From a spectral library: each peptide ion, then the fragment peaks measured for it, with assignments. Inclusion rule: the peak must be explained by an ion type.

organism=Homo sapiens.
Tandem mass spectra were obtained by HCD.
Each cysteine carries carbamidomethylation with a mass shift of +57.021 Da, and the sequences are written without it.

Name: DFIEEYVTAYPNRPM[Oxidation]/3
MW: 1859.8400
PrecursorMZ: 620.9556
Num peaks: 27
120.081 126 imm. F
136.076 576 imm. Y
173.092 30 internal TA
201.124 28 internal VT
215.139 80 internal IE-CO
235.108 399 a2
243.134 62 internal IE
259.093 58 internal EE
263.104 254 b2
315.656 218 y5^2+
368.205 57 internal PNR
372.178 63 internal IEE
376.187 54 b3
397.187 45 y6^2+
422.156 67 internal EEY
505.234 35 b4
533.251 80 y4
566.306 301 y5-CH4SO
630.304 999 y5
634.271 90 b5
729.369 81 y6-CH4SO
793.366 197 y6
797.335 75 b6
800.408 53 y7-CH4SO
864.404 100 y7
901.451 61 y8-CH4SO
965.452 118 y8
Confidence: 0.99

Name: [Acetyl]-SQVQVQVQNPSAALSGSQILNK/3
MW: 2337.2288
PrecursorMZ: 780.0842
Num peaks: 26
101.071 248 imm. Q
129.102 231 y1-H2O
147.112 137 y1
185.091 63 internal PS
199.179 87 internal IL-CO
200.139 79 internal QV-CO
212.102 81 internal NP
227.175 141 internal IL
228.133 436 internal QV
240.097 999 b2-H2O
243.109 89 internal QN
258.107 457 b2
261.155 213 y2
329.181 111 a3
339.164 150 b3-H2O
356.190 163 internal QVQ
357.175 552 b3
374.241 145 y3
485.233 268 b4
584.303 235 b5
759.434 192 y7
811.428 74 b7
846.466 339 y8
959.549 157 y9
1030.586 146 y10
1285.705 173 y13
Confidence: 0.99

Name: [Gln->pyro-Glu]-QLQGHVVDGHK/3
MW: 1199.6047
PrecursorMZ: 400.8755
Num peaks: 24
84.045 367 a1
84.081 177 imm. K-NH3
86.097 737 imm. L/I
101.071 434 imm. Q
110.071 393 imm. H
129.102 236 y1-H2O
147.113 215 y1
167.093 132 internal GH-CO
195.088 500 internal GH
197.128 999 a2
225.123 255 b2
242.149 54 internal LQ
294.157 127 internal GHV
310.115 53 internal DGH
341.193 172 y3
353.182 62 b3
396.212 115 y7^2+
424.723 438 y8^2+
456.220 189 y4
480.238 259 y9-NH3^2+
480.738 299 y9-NH3^2+ 13C
537.276 120 y5-H2O
555.288 199 y5
654.351 200 y6
Confidence: 0.99

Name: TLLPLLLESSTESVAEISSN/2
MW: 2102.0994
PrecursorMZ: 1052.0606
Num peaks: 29
133.061 999 y1
147.076 62 internal SS-CO
175.071 222 internal SS
187.144 264 a2
201.087 342 internal AE
201.123 64 internal IS
202.082 155 y2-H2O
203.066 89 y2-NH3
211.144 255 internal LP
215.139 971 b2
220.092 612 y2
289.113 220 y3-H2O
307.125 703 y3
314.171 67 internal AEI
324.227 170 internal LLP
328.223 398 b3
387.186 81 internal ESVA
420.212 250 y4
425.276 65 b4
437.311 167 internal LLPL
520.348 199 b5-H2O
538.358 237 b5
620.287 150 y6
633.431 192 b6-H2O
651.443 482 b6
764.529 236 b7
893.570 61 b8
1366.744 85 b13-H2O
1384.760 70 b13
Confidence: 0.99

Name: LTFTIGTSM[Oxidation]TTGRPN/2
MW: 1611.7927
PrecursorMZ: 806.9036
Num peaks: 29
120.081 409 imm. F
187.144 212 a2
197.128 181 b2-H2O
215.139 302 b2
221.128 162 internal TF-CO
230.114 277 y2
231.112 144 internal TF-H2O
249.122 207 internal TF
344.196 326 b3-H2O
443.235 179 y4
445.243 595 b4-H2O
463.254 288 b4
544.280 201 y5
558.328 120 b5-H2O
645.327 143 y6
792.364 125 y7
815.401 117 y8-CH4SO
879.391 254 y8
916.446 106 y9-CH4SO
973.467 664 y10-CH4SO
980.437 254 y9
1019.463 152 y10-H2O
1020.437 214 y10-NH3
1037.466 999 y10
1086.548 137 y11-CH4SO
1150.553 262 y11
1187.606 81 y12-CH4SO
1251.586 133 y12
1383.695 86 b13
Confidence: 0.99